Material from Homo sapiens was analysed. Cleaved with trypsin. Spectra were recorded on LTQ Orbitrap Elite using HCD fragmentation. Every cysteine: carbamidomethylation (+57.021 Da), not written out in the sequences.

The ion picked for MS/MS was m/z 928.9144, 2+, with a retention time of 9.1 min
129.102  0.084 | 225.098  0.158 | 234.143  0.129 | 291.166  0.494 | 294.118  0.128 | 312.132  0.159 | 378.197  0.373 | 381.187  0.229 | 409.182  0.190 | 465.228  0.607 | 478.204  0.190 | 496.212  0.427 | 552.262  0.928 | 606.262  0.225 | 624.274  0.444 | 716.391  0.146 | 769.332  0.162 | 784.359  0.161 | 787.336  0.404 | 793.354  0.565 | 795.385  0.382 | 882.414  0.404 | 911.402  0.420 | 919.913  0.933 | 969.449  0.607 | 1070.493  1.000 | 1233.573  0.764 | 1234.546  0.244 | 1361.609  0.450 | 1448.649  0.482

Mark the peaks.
[(234.143, "y2 +SK"), (291.166, "y3 +G"), (378.197, "y4 +S"), (465.228, "y5 +S"), (552.262, "y6 +S"), (795.385, "y9 +GSV"), (882.414, "y10 +S"), (969.449, "y11 +S"), (1070.493, "y12 +T"), (1233.573, "y13 +Y"), (1361.609, "y14 +Q"), (1448.649, "y15 +S"), (793.354, "y16 2+ +H"), (409.182, "b4"), (496.212, "b5 +S"), (624.274, "b6 +Q"), (787.336, "b7 +Y"), (129.102, "y1-H2O"), (784.359, "y16-H2O 2+"), (478.204, "b5-H2O"), (606.262, "b6-H2O"), (769.332, "b7-H2O"), (381.187, "a4"), (919.913, "precursor-H2O 2+"), (225.098, "int SH"), (294.118, "int SSH-H2O"), (312.132, "int SSH")]

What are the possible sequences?
PSSHSQYTSSGSVSSSGSK
Chance of being right: 0.98
Other contenders: none found